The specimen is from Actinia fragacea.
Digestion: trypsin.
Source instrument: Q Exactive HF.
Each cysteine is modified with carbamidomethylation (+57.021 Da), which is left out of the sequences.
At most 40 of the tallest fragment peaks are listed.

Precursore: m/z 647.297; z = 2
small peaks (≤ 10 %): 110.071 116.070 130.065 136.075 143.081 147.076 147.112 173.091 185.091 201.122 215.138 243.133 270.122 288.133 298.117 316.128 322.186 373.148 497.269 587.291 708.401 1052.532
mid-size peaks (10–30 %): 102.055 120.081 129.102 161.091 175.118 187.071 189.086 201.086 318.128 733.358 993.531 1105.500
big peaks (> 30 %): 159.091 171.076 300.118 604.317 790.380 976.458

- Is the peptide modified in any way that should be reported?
  No.

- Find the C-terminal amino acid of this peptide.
  Arginine (R)

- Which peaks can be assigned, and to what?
  175.118 [y1 +R]; 322.186 [y2 +F]; 604.317 [y5 +PNA]; 733.358 [y6 +E]; 790.380 [y7 +G]; 976.458 [y8 +W]; 1105.500 [y9 +E]; 189.086 [b2 +ST]; 318.128 [b3 +E]; 587.291 [y5-NH3]; 171.076 [b2-H2O]; 300.118 [b3-H2O]; 161.091 [a2]; 187.071 [int. GE]; 288.133 [int. EW-CO]; 298.117 [int. EW-H2O]; 316.128 [int. EW]; 373.148 [int. EWG]; 102.055 [E immonium]; 120.081 [F immonium]; 159.091 [W immonium]

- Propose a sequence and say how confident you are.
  {"STEWGEPNAFR": 0.99}

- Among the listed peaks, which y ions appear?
  y1, y2, y5, y6, y7, y8 and y9.